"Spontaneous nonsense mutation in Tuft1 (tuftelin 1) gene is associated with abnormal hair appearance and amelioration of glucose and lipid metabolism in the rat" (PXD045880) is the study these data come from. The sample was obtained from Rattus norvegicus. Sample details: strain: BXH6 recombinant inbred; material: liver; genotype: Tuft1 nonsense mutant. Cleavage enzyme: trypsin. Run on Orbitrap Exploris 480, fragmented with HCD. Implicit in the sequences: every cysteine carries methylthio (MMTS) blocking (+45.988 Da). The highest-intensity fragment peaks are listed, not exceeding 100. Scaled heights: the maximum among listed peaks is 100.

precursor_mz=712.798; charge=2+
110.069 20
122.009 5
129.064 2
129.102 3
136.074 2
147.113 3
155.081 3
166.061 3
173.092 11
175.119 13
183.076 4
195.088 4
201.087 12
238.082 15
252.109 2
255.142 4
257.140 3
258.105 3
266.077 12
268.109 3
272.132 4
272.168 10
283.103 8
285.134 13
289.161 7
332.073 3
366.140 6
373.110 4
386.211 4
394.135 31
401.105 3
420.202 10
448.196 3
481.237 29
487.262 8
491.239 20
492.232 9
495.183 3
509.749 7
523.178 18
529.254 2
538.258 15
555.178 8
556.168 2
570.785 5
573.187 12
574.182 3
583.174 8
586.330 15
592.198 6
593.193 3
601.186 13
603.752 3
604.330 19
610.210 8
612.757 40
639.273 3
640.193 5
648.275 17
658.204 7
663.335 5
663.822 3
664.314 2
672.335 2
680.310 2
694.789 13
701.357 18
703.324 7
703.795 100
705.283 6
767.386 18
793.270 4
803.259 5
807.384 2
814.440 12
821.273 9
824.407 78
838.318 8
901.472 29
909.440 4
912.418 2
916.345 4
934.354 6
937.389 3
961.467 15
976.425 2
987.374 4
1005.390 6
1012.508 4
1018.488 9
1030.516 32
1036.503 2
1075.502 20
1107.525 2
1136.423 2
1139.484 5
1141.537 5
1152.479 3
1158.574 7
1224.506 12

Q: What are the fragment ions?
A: 175.119 y_1 | 289.161 y_2 | 420.202 y_3 | 491.239 y_4 | 767.386 y_6 | 824.407 y_7 | 961.467 y_8 | 481.237 y_8++ | 1018.488 y_9 | 509.749 y_9++ | 1075.502 y_10 | 538.258 y_10++ | 1224.506 y_11 | 612.757 y_11++ | 648.275 y_12++ | 201.087 b_2 | 601.186 b_6 | 658.204 b_7 | 821.273 b_8 | 934.354 b_9 | 1005.390 b_10 | 1136.423 b_11 | 272.132 y_2-NH3 | 807.384 y_7-NH3 | 183.076 b_2-H2O | 332.073 b_3-H2O | 583.174 b_6-H2O | 640.193 b_7-H2O | 803.259 b_8-H2O | 916.345 b_9-H2O | 987.374 b_10-H2O | 173.092 a_2 | 573.187 a_6 | 793.270 a_8 | 703.795 precursor-H2O++ | 195.088 internal GH | 252.109 internal GGH | 401.105 internal CGGH | 110.069 imm H | 136.074 imm Y

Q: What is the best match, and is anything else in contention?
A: EACGGHGYLAMNR [99%]